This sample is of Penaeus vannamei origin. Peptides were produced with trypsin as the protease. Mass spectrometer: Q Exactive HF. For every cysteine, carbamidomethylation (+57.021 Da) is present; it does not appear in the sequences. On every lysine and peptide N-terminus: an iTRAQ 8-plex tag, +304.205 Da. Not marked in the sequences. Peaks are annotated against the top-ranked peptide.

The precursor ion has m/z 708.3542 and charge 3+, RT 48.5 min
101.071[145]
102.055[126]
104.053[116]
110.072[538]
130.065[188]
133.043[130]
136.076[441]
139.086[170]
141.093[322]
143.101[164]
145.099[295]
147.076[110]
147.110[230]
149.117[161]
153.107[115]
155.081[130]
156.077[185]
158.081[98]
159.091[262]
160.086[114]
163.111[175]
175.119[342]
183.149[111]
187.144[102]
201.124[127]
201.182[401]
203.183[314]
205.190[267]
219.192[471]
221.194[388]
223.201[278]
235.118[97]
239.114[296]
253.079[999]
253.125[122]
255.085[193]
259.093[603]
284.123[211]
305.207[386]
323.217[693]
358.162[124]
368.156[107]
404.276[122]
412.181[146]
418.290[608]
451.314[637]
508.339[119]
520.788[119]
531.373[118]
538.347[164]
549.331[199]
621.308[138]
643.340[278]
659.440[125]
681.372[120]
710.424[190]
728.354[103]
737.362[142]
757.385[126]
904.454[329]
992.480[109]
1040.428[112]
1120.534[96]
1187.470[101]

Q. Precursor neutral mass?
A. The expression (m/z − 1.00728) × 3 evaluates to 2122.041 Da.

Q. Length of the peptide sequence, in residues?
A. Length: 15 residues.

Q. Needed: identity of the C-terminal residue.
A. Arginine, i.e. R.

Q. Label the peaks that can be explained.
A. y1 +R = 175.12; y5 = 643.34; y6 +N = 757.39; y7 +F = 904.45; b1 +L = 418.29; b2 +M = 549.33; b6 = 992.48; b7 +Q = 1120.53; a3 = 681.37; imm. Q = 101.07; imm. E = 102.06; imm. M = 104.05; imm. C(cam) = 133.04

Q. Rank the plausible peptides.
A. LMCPGEQVFNPIEER
How sure: 99%

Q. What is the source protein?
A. Chitin-binding type-2 domain-containing protein (C7M84_001324, A0A3R7MLF6), residues 214 to 228.

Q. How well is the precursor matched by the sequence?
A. Computed m/z 708.3571, giving -4.1 ppm error.

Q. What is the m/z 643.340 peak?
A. Ion y5 is the peak at m/z 643.340: the last 5 residues (PIEER), charge 1+.